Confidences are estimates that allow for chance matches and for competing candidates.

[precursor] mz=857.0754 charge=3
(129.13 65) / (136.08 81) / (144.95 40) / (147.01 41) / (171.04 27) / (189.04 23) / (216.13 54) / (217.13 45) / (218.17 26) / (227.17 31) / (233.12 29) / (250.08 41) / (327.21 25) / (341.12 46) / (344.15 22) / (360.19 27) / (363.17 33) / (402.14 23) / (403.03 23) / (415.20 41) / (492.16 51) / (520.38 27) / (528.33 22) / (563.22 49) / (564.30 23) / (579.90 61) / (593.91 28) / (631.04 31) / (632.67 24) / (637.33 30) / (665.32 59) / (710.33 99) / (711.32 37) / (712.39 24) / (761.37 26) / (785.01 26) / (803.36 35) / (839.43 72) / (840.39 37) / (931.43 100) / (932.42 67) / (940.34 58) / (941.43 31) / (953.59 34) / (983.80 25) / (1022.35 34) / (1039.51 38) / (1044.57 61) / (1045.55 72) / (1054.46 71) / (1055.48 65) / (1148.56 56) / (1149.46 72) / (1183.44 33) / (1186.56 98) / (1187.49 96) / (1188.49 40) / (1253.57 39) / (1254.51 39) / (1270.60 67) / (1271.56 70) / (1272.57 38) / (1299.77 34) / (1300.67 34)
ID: SGAQAIHPGYGFLSENTEFAELCK, probability 99%
Modifications: none; Share of listed intensity explained: 48%; Bond coverage: 19 of 23; Neutral mass: 2568.204 Da
Labelled peaks: 129.13 = y1-H2O; 136.08 = immonium Y; 144.95 = b2; 147.01 = y1; 216.13 = b3; 233.12 = y2-NH3; 250.08 = y2; 327.21 = b4-NH3; 344.15 = b4; 363.17 = y3; 415.20 = b5; 492.16 = y4; 520.38 = b11++; 528.33 = b6; 563.22 = y5; 564.30 = y5 isotope; 593.91 = b12++; 665.32 = b7; 710.33 = y6; 711.32 = y6 isotope; 839.43 = y7; 840.39 = y7 isotope; 940.34 = y8; 941.43 = y8 isotope; 1039.51 = b11 or b20++; 1054.46 = y9; 1183.44 = y10; 1186.56 = b12; 1270.60 = y11

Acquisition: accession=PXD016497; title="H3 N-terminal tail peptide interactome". The biological source of the sample is Xenopus laevis. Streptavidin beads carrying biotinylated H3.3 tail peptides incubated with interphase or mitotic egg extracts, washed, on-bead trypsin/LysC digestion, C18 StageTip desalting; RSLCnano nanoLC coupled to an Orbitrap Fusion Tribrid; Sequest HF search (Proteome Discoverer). Conditions of this sample: material: egg extract; extract: biotinylated H3.3 N-terminal tail peptide pull-down, streptavidin beads. Proteolysis: trypsin. Fragmentation was done with HCD. Fragment tolerance: 0.5 m/z.